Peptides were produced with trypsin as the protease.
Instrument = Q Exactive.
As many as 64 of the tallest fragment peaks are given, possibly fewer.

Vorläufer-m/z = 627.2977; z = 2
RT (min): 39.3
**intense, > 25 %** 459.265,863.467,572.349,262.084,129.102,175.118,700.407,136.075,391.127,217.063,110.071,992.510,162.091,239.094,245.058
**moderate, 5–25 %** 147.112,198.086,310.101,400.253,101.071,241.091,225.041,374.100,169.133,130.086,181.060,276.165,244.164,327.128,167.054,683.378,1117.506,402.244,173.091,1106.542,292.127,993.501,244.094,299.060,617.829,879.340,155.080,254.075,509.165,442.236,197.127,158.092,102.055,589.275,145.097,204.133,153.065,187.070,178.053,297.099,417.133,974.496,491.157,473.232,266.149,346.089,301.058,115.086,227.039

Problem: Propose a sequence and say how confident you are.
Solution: M(ox)NEYQIGGGLR
P(correct): 99%

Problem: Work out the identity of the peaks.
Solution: immonium Q 101.071; immonium E 102.055; immonium Y 136.075; y1-NH3+ 158.092; y1+ 175.118; b2-CH4SO+ 198.086; b2-NH3+ 245.058; b2+ 262.084; internal YQ 292.127; b3-CH4SO+ 327.128; b3-NH3+ 374.100; b3+ 391.127; y4+ 402.244; y5-NH3+ 442.236; y5+ 459.265; y6+ 572.349; y7-NH3+ 683.378; y7+ 700.407; y8+ 863.467; y9-H2O+ 974.496; y9+ 992.510

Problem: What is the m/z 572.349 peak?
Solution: m/z 572.349 = y6+; the last 6 residues (IGGGLR), charge 1+.

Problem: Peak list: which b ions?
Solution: b2 and b3.

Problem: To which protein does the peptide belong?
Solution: Uncharacterized protein (NITMOv2_0240, A0A0K2G737), residues 1 to 11.

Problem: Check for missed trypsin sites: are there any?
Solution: Missed cleavages: none.